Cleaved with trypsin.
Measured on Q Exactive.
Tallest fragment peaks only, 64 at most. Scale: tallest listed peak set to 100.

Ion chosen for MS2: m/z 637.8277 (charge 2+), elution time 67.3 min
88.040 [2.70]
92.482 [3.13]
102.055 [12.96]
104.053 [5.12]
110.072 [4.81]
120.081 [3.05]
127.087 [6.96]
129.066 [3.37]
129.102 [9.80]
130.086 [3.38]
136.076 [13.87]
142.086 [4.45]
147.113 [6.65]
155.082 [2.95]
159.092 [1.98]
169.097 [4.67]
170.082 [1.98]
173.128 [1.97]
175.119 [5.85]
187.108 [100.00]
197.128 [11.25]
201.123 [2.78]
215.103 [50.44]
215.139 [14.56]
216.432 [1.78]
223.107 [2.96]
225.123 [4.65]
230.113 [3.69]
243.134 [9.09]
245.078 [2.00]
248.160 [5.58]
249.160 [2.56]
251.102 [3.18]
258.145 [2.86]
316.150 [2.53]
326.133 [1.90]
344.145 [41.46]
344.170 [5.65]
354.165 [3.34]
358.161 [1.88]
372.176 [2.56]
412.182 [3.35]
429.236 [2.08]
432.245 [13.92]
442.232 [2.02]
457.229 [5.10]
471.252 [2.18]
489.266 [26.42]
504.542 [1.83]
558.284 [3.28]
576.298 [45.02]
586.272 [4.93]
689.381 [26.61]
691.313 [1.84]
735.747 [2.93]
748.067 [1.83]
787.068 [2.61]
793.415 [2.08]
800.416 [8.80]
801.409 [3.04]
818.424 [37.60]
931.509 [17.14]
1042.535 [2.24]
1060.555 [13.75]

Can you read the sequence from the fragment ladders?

Precursor: m/z 637.8277; charge: 2+; neutral mass: 1273.641 Da.

y fragments, read from the C-terminus, starting with one water and one proton (19.018):
y1 147.113: +128.095 = K
y2 248.160: +101.047 = T
y4 432.245: +184.085 = possibly P + S
y5 489.266: +57.021 = G
y6 576.298: +87.032 = S
y7 689.381: +113.083 = L/I
y8 818.424: +129.043 = E
y9 931.509: +113.085 = L/I
y10 1060.555: +129.046 = E
The last y ion falls 214.09 short of MH+, which corresponds to possibly D + V

b series | from N-terminus | start H+ (1.007):
b2 215.103: +214.096 = possibly D + V
b3 344.145: +129.042 = E
b4 457.229: +113.084 = L/I
b5 586.272: +129.043 = E

Sequence with mass gaps: [gap 214.096]ELELSG[gap 184.085]TK. Mass does not tell L from I, so L stands for either.

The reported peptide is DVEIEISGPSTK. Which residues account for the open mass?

- DV: calculated 214.095, observed 214.096
- PS: calculated 184.085, observed 184.085
Peptide mass: 1273.640 Da (calculated).

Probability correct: 99%
Marked peaks: 187.108: a2 | 215.103: b2 | 576.298: y6 | 344.145: b3 | 818.424: y8 | 689.381: y7 | 489.266: y5 | 931.509: y9 | 215.139: internal EI-CO | 432.245: y4 | 1060.555: y10 | 102.055: imm. E | 129.102: y1-H2O | 243.134: internal EI | 800.416: y8-H2O | 127.087: internal GP-CO | 147.113: y1 | 248.160: y2 | 457.229: b4 | 586.272: b5 | 225.123: internal EI-H2O | 130.086: y1-NH3 | 354.165: internal EIE-H2O | 558.284: y6-H2O | 155.082: internal GP | 258.145: internal ISG | 201.123: internal IS | 88.040: a1 | 372.176: internal EIE | 316.150: a3 | 1042.535: y10-H2O | 471.252: y5-H2O | 429.236: a4 | 173.128: internal IS-CO | 326.133: b3-H2O